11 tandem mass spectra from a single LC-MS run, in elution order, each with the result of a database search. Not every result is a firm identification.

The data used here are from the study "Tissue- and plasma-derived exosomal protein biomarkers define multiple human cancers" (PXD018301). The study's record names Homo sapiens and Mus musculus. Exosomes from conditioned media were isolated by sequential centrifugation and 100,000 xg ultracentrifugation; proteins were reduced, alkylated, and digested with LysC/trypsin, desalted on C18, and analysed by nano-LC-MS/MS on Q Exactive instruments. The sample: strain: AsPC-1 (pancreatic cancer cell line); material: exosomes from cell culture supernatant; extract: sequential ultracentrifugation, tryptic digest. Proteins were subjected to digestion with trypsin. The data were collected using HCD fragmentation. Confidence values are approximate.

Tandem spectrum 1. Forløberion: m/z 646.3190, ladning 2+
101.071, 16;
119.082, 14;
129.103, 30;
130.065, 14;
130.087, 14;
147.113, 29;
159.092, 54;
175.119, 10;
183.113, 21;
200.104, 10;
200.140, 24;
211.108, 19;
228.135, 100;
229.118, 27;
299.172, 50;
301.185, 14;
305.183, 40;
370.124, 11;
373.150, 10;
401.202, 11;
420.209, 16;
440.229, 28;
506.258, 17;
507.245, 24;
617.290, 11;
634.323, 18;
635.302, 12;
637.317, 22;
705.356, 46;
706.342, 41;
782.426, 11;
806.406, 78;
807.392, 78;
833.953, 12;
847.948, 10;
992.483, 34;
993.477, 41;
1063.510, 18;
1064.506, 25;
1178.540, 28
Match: INAWTAQSN[+0.9840]SAK (95%)
Assignments:
mz,ion
101.071,immonium Q
129.103,y1-18
130.087,y1-17
147.113,y1
159.092,immonium W
200.104,int(AQ)
200.140,a2
211.108,b2-17
228.135,b2
299.172,b3
305.183,y3
420.209,y4
507.245,y5
617.290,y6-18
635.302,y6
637.317,p-18(2+)
706.342,y7
807.392,y8
993.477,y9
1064.506,y10
1178.540,y11

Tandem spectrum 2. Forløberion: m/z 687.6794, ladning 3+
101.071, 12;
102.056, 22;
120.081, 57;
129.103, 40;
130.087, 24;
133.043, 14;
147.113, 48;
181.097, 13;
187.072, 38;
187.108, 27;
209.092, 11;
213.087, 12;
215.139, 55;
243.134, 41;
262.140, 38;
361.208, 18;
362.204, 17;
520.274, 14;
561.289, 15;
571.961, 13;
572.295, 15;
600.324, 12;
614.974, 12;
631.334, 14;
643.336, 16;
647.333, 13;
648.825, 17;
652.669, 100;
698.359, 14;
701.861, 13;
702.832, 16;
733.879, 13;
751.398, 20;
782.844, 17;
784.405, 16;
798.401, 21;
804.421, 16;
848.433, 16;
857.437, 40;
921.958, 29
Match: LEEM[+57.0215]VTRLDQEVAEVDK (20%); or LEE[+57.0215]MVTRLDQEVAEVDK (15%)
The doubt is over which residue is modified.
Assignments (top candidate):
mz,ion
101.071,immonium Q
102.056,immonium E
129.103,y1-18
130.087,y1-17
147.113,y1
215.139,a2
243.134,b2
262.140,y2
361.208,y3
561.289,y5
643.336,y6-17
701.861,y12(2+)
751.398,y13(2+)

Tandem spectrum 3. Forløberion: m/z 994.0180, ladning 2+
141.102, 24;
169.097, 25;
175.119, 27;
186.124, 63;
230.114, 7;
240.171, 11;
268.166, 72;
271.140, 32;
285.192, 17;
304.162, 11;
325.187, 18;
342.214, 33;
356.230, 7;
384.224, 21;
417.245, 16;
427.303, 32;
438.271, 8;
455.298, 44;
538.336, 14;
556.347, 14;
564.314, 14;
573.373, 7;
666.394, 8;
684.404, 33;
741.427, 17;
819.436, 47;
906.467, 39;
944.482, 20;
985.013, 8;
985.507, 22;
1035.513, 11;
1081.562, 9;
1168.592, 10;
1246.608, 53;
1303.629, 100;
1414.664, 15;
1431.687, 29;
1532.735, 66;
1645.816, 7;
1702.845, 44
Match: VK[+57.0215]GITQGPNESPSAFLER (45%); or [+57.0215]-VKGITQGPNESPSAFLER (25%)
The doubt is over which residue is modified.
Assignments (top candidate):
mz,ion
175.119,y1
230.114,int(TQ)
268.166,b2-17
285.192,b2
304.162,y2
325.187,b3-17
342.214,b3
356.230,int(K[+57.0215]GI)
417.245,y3
427.303,a4
438.271,b4-17
455.298,b4
538.336,b5-18
556.347,b5
564.314,y4
666.394,b6-18
684.404,b6
741.427,b7
819.436,y7
906.467,y8
944.482,y17(2+)
985.013,p-18(2+)
985.507,p-17(2+)
1035.513,y9
1081.562,b10
1168.592,b11
1246.608,y11
1303.629,y12
1414.664,y13-17
1431.687,y13
1532.735,y14
1645.816,y15
1702.845,y16

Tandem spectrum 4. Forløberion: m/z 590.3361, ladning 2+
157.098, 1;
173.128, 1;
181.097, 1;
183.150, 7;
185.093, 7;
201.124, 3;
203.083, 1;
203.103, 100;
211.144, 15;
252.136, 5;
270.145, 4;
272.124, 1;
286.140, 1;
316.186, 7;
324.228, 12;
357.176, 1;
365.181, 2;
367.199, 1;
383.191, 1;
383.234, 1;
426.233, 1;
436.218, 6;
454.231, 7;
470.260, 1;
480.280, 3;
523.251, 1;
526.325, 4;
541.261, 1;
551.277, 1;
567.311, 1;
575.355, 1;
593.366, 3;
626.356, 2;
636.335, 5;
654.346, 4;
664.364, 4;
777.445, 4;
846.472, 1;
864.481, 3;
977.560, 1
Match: LSPSPTAPILPS (80%)
Assignments:
mz,ion
173.128,a2
183.150,int(PI-28)
185.093,y2-18
201.124,b2
203.103,y2
211.144,int(PI)
252.136,int(PTA-18)
270.145,int(PTA)
272.124,int(SPS)
286.140,int(SPT)
316.186,y3
324.228,int(PIL)
357.176,int(SPTA)
367.199,b4-18
383.191,int(PSPT)
454.231,int(PSPTA)
480.280,int(PTAPI)
526.325,y5
593.366,int(PTAPIL)
636.335,b7-18
654.346,b7
777.445,y8-18
846.472,b9-18
864.481,b9
977.560,b10

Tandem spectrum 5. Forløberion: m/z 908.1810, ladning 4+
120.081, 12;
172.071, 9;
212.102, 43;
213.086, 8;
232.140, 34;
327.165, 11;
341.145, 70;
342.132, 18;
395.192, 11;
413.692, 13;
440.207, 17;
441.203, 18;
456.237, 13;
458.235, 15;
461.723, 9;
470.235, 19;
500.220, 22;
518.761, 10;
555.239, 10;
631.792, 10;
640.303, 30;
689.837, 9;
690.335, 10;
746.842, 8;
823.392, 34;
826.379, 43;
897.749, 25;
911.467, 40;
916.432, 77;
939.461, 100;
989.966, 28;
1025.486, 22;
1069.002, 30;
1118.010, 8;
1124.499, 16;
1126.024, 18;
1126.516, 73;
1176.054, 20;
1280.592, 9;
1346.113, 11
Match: GNDGRPTQLPNEVN[+0.9840]SAFPLERPDWDYTTPEGR (95%)
Assignments:
mz,ion
120.081,immonium F
172.071,b2
212.102,int(PN)
213.086,int(PD)
232.140,y2
327.165,int(PTQ)
341.145,int(PNE)
413.692,b8(2+)
458.235,y4
461.723,b9-17(2+)
470.235,b9(2+)
500.220,b5
518.761,b10(2+)
555.239,int(PNEVN[+0.9840])
631.792,b12-17(2+)
640.303,b12(2+)
689.837,b13(2+)
690.335,b13(2+)+i
746.842,y12(2+)
823.392,y7
826.379,b8
897.749,y23(3+)
911.467,a9
916.432,y15(2+)
939.461,b9
989.966,y16(2+)
1025.486,y17(2+)
1069.002,y18(2+)
1118.010,y19-17(2+)
1124.499,y9
1126.516,y19(2+)
1176.054,y20(2+)
1346.113,y23(2+)

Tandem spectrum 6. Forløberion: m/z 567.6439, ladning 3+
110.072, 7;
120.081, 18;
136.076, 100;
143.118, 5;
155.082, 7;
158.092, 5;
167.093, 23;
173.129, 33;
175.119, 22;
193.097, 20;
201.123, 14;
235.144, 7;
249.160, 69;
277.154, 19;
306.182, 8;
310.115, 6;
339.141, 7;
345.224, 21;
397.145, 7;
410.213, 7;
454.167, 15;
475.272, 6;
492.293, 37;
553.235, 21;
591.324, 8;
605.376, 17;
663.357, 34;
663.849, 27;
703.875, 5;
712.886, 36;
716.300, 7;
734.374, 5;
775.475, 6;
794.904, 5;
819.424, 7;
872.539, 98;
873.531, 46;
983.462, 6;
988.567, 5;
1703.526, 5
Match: LYVSGH[+57.0215]DPGLIFGIR (50%); or LYVSGHD[+57.0215]PGLIFGIR (25%)
The doubt is over which residue is modified.
Assignments (top candidate):
mz,ion
110.072,immonium H
120.081,immonium F
136.076,immonium Y
155.082,int(PG)
158.092,y1-17
175.119,y1
249.160,a2
277.154,b2
310.115,int(H[+57.0215]D)
339.141,int(SGH[+57.0215])
345.224,y3
454.167,int(SGH[+57.0215]D)
475.272,y4-17
492.293,y4
591.324,y10(2+)
605.376,y5
663.357,y12(2+)
703.875,y13-18(2+)
712.886,y13(2+)
775.475,y7
872.539,y8
983.462,b9

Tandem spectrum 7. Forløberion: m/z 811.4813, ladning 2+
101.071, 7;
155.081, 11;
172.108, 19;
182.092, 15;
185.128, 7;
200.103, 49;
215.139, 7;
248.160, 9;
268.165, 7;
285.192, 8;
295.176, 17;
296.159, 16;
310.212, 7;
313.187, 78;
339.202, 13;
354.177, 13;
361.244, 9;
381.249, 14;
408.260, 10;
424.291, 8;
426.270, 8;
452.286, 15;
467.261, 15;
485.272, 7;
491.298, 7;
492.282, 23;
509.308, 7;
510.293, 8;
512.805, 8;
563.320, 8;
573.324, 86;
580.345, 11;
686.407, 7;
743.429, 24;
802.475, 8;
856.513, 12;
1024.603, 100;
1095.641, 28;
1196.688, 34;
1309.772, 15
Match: QALLTAPALGLPDLTK (99%)
Assignments:
mz,ion
101.071,a1
172.108,a2
182.092,b2-18
185.128,int(AL)
200.103,b2
215.139,int(LT)
248.160,y2
268.165,int(GLP)
285.192,a3
295.176,b3-18
296.159,b3-17
313.187,b3
339.202,int(PALG)
361.244,y3
381.249,int(LGLP)
408.260,b4-18
426.270,b4
452.286,int(PALGL)
509.308,b5-18
510.293,b5-17
512.805,y10(2+)
573.324,y5
580.345,b6-18
686.407,y6
743.429,y7
802.475,p-18(2+)
856.513,y8
1024.603,y10
1095.641,y11
1196.688,y12
1309.772,y13

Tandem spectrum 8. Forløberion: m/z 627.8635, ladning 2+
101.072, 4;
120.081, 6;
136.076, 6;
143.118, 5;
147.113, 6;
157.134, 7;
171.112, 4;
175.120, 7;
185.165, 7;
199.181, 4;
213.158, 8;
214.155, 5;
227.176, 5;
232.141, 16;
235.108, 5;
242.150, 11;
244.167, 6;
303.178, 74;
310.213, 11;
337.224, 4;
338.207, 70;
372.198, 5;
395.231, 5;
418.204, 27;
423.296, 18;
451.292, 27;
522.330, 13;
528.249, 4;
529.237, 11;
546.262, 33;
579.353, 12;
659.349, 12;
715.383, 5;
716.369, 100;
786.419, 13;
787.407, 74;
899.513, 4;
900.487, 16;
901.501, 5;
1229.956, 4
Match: QLLLAGLQN[+0.9840]AGR (99%)
Assignments:
mz,ion
101.072,a1
143.118,int(GL-28)
171.112,int(GL)
175.120,y1
199.181,int(LL-28)
214.155,a2
227.176,int(LL)
232.141,y2
242.150,b2
303.178,y3
337.224,b3-18
338.207,b3-17
418.204,y4
451.292,b4-17
522.330,b5-17
529.237,y5-17
546.262,y5
579.353,b6-17
659.349,y6
716.369,y7
787.407,y8
900.487,y9

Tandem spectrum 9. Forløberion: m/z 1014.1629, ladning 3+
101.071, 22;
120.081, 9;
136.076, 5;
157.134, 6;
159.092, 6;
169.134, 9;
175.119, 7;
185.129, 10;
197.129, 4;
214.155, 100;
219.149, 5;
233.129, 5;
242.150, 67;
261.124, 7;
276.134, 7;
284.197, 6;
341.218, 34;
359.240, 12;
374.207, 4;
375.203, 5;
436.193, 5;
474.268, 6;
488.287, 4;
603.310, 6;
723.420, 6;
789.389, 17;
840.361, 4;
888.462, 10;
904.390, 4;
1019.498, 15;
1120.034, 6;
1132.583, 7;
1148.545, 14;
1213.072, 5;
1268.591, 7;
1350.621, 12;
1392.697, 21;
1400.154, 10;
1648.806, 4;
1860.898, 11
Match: [+57.0215]-AIVFQEGPGSHPDQQPYIMVWEDLAR (70%)
Assignments:
mz,ion
101.071,a1
120.081,immonium F
136.076,immonium Y
157.134,int(LA-28)
159.092,immonium W
175.119,y1
185.129,int(LA)
214.155,a2
233.129,int(PY-28)
242.150,b2
261.124,int(PY)
276.134,int(FQ)
341.218,b3
359.240,y3
374.207,int(PYI)
375.203,int(VFQ)
474.268,y4
488.287,b4
603.310,y5
789.389,y6
888.462,y7
1019.498,y8
1120.034,y19(2+)
1132.583,y9
1148.545,y20(2+)
1213.072,y21(2+)
1268.591,y22-17(2+)
1350.621,y23(2+)
1392.697,y11
1400.154,y24(2+)
1648.806,y13
1860.898,y15

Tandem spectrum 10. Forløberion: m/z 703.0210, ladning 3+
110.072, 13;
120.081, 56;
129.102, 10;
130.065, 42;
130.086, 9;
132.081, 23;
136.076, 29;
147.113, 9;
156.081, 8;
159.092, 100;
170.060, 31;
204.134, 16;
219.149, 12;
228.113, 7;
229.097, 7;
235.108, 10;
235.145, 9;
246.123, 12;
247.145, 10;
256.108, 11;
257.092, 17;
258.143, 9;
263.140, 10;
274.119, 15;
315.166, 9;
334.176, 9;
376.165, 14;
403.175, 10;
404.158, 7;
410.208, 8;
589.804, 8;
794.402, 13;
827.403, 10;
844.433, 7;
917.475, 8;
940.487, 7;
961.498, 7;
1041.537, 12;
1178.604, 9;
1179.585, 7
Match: no peptide assigned

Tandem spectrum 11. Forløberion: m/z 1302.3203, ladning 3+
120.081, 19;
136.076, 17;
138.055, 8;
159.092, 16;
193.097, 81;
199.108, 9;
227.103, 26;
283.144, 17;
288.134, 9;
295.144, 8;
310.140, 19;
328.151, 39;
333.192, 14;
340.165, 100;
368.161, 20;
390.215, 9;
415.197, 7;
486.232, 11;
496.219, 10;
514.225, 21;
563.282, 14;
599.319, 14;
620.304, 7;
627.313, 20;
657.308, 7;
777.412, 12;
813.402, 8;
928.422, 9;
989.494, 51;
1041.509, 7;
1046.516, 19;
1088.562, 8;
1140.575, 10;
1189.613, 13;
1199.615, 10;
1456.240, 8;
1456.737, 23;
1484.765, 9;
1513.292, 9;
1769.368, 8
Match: [+57.0215]-YFPETWIWDLVVVSSSGVHEVEVTVPDTITEWK (30%)
Assignments:
mz,ion
120.081,immonium F
136.076,immonium Y
159.092,immonium W
193.097,a1
199.108,int(PE-28)
227.103,int(PE)
288.134,int(TW)
310.140,int(PET-18)
328.151,int(PET)
333.192,y2
340.165,a2
368.161,b2
415.197,int(IWD)
563.282,y4
627.313,int(PETWI)
657.308,int(PDTITE)
777.412,y6
989.494,y8
1088.562,y9
1189.613,y10
1199.615,y22(2+)
1456.240,y26(2+)
1456.737,y26(2+)+i